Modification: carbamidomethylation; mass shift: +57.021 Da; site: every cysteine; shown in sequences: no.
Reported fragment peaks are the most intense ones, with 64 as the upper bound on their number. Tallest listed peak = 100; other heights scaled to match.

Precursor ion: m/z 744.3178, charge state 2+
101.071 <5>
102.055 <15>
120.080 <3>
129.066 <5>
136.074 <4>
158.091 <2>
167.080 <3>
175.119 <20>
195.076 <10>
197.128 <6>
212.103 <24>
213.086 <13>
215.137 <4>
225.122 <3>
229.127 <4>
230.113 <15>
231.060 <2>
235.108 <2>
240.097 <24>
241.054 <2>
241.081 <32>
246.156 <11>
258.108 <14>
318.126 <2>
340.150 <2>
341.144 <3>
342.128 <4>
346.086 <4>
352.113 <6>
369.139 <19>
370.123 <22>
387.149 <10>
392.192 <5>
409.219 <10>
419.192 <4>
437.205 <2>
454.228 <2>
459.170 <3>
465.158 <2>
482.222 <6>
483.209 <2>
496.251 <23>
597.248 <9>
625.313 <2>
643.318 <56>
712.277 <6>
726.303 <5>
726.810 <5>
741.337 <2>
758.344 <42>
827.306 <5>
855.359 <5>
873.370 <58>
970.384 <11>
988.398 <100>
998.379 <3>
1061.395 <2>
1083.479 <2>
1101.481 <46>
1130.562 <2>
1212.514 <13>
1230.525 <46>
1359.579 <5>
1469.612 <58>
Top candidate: QEELDDDFSYAR 0.99
PTMs: none
Theoretical neutral mass: 1486.6212 Da
Matched intensity: 80%
Cleavages seen: 11 of 11
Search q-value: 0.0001
Interpreted peaks: 175.119 y1, 246.156 y2, 409.219 y3, 496.251 y4, 643.318 y5, 758.344 y6, 873.370 y7, 988.398 y8, 1101.481 y9, 1230.525 y10, 1359.579 y11, 258.108 b2, 387.149 b3, 158.091 y1-NH3, 229.127 y2-NH3, 392.192 y3-NH3, 625.313 y5-H2O, 855.359 y7-H2O, 970.384 y8-H2O, 1083.479 y9-H2O, 1212.514 y10-H2O, 240.097 b2-H2O, 241.081 b2-NH3, 369.139 b3-H2O, 370.123 b3-NH3, 482.222 b4-H2O, 483.209 b4-NH3, 597.248 b5-H2O, 712.277 b6-H2O, 827.306 b7-H2O, 1061.395 b9-H2O, 101.071 a1, 230.113 a2, 231.060 internal DD, 235.108 internal FS, 346.086 internal DDD, 459.170 internal LDDD, 465.158 internal DDFS, 102.055 Imm-E, 120.080 Imm-F, 136.074 Imm-Y

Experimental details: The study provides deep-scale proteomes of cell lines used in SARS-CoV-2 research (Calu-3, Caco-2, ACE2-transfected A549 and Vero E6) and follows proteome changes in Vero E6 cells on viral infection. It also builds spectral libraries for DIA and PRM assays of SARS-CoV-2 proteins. The digestion used trypsin. These spectra were measured on Orbitrap Fusion Lumos.